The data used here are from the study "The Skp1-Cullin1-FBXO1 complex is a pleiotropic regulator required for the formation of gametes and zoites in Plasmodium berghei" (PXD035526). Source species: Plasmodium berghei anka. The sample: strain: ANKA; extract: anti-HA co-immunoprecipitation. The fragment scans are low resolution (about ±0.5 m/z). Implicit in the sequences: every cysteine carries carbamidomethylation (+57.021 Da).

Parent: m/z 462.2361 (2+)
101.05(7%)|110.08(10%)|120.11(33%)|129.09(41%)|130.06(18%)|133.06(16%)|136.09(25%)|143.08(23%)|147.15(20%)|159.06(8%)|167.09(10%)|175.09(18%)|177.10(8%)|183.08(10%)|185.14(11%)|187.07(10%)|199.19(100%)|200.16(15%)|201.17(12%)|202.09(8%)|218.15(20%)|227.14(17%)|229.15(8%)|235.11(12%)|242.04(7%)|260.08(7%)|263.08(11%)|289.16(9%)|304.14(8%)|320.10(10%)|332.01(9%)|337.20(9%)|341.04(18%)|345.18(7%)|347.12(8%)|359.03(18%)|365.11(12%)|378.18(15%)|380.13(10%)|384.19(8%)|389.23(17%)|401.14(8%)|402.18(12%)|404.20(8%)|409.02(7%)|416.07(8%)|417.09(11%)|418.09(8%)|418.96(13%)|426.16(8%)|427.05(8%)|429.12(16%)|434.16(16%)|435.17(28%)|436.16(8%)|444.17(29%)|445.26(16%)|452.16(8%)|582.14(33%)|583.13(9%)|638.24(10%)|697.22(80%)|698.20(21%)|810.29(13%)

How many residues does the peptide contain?
Length: 8 residues.

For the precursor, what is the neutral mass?
Subtract 1.00728 from the m/z and multiply the result by 2: 922.458 Da.

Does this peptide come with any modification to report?
No modifications to list.

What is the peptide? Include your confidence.
LIDFGCAK - near certain, 99%

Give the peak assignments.
199.19 is a2 | 697.22 is y6 | 129.09 is y1-H2O | 120.11 is immonium F | 582.14 is y5 | 435.17 is y4 | 698.20 is y6 13C | 218.15 is y2 | 147.15 is y1 | 227.14 is b2 | 378.18 is y3 | 810.29 is y7 | 583.13 is y5 13C | 436.16 is y4 13C

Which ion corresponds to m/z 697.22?
Peak m/z 697.22 -> y6: the last 6 residues (DFGCAK), charge 1+.

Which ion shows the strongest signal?
m/z 199.19 is labelled a2, which refers to the first 2 residues (LI), charge 1+, minus CO.